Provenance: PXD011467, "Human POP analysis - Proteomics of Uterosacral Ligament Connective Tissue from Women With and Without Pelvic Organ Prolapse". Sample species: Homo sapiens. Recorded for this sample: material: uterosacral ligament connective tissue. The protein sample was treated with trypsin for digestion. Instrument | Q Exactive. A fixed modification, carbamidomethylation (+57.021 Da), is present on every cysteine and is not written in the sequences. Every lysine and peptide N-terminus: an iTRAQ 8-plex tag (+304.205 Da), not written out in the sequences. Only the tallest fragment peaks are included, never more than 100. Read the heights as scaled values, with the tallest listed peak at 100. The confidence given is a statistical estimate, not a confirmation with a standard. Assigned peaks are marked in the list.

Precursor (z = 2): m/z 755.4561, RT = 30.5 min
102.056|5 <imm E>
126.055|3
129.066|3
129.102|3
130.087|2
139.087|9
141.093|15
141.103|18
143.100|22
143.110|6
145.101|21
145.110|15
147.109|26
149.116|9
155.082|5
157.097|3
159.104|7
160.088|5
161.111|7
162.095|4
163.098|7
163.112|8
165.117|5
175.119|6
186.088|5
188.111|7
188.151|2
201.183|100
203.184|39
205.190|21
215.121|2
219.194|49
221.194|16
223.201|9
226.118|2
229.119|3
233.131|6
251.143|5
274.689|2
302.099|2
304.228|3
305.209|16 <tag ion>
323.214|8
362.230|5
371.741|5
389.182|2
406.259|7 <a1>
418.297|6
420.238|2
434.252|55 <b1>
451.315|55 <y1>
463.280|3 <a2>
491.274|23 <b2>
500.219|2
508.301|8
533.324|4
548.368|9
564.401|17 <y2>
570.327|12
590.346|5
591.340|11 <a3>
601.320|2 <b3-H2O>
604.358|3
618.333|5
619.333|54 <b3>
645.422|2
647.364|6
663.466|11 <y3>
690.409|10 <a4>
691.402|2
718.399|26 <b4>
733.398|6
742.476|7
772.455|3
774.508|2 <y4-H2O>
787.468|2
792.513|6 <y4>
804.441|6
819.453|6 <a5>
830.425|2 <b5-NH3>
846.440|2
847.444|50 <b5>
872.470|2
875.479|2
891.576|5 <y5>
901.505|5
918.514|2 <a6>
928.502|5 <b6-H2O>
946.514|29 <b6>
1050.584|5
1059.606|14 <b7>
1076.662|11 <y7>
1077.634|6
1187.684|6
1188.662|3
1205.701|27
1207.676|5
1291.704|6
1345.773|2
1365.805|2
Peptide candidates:
* EGQVEVLK (prob. 99%)
Mods: only the fixed ones
Monoisotopic mass: 1508.9024 Da
Precursor mass error: -3.1 ppm
Explained intensity: 39%
Cleavages seen: 7 of 7
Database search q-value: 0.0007
Protein match: Caveolae-associated protein 1 (CAVIN1, Q6NZI2)
Residues: 330-337
Species: Homo sapiens